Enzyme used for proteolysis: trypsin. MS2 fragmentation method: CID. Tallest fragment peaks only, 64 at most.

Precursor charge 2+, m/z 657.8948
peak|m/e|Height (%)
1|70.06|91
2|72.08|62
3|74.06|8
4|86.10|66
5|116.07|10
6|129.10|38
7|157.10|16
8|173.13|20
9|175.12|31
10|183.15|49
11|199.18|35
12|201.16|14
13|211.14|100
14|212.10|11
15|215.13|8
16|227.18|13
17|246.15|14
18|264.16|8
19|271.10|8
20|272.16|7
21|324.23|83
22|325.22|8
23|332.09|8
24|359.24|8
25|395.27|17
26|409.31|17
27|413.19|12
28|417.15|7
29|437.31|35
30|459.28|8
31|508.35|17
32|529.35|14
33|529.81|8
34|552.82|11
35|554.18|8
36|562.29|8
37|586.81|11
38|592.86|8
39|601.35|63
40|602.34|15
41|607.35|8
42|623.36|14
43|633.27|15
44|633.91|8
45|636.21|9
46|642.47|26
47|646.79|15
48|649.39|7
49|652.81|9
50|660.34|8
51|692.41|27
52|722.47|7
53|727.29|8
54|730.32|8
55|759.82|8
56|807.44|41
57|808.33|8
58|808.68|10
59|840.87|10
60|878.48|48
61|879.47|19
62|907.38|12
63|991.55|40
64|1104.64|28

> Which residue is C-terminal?
R = arginine.

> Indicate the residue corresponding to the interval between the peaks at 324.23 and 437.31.
The peaks are 113.08 apart, matching leucine or isoleucine (L/I) with residue mass 113.08.

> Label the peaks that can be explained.
211.14 -> b2 | 70.06 -> imm. P | 324.23 -> b3 | 86.10 -> imm. L/I | 601.35 -> y11(2+) | 183.15 -> a2 | 878.48 -> y8 | 807.44 -> y7 | 991.55 -> y9 | 437.31 -> b4 | 199.18 -> int. IL-CO | 175.12 -> y1 | 1104.64 -> y10 | 692.41 -> y6 | 508.35 -> b5 | 395.27 -> int. PILA | 246.15 -> y2 | 529.35 -> y5 | 227.18 -> int. IL | 552.82 -> y10(2+) | 359.24 -> y3 | 649.39 -> precursor-NH3(2+)

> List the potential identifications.
- LPILADYGLLAR | 99%

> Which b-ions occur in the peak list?
b2, b3, b4 and b5.

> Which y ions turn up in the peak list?
y1, y2, y3, y5, y6, y7, y8, y9, y10 and y11.